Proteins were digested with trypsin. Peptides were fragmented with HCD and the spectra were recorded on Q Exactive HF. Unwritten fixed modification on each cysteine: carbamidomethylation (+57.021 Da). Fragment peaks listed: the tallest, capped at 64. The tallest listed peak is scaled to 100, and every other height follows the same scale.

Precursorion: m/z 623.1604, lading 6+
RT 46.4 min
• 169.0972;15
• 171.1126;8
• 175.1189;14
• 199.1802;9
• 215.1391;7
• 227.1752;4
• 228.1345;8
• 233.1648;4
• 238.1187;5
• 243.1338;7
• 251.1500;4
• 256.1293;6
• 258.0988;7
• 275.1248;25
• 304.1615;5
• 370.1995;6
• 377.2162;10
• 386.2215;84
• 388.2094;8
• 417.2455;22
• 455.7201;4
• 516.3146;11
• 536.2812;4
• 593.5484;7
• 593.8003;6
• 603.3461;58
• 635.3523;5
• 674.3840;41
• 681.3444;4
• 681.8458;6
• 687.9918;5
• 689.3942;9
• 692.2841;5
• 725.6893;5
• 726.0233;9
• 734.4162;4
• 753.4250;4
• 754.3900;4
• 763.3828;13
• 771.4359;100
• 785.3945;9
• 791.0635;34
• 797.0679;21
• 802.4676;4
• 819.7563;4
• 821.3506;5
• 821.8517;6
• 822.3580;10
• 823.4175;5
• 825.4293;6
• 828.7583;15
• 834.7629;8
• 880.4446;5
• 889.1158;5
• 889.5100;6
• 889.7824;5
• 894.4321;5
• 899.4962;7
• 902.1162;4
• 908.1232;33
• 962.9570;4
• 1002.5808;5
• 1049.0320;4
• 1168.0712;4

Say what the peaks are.
175.12 y1+ +R | 304.16 y2+ +E | 417.25 y3+ +I | 516.31 y4+ +V | 603.35 y5+ +S | 674.38 y6+ +A | 771.44 y7+ +P | 386.22 y7++ | 899.50 y9+ +GA | 275.12 b2+ +HH | 388.21 b3+ +I | 455.72 b7++ | 894.43 b15++ | 962.96 b16++ +H | 687.99 b17+++ +H | 725.69 b18+++ +L | 763.38 b19+++ +L | 797.07 b20+++ +T | 834.76 b21+++ +L | 889.12 b22+++ +Y | 908.12 b23+++ +G | 753.43 y7-H2O+ | 377.22 y7-H2O++ | 370.20 b3-H2O+ | 169.10 AP internal | 171.11 GL internal | 199.18 LL-CO internal | 215.14 LT internal | 227.18 LL internal | 228.13 GLG internal | 238.12 PAS-H2O internal | 243.13 IE internal | 251.15 HI internal | 256.13 PAS internal | 726.02 b18+++ isotope

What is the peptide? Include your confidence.
HHIFFNNTGFHNHIAHHLLTLYGLGAPASVIER
Certainty: 99%

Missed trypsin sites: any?
Missed sites: 0.

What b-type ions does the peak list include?
b2, b3, b7, b15, b16, b17, b18, b19, b20, b21, b22 and b23.

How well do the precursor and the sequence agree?
Since the calculated m/z is 623.1602, the error works out to +0.2 ppm.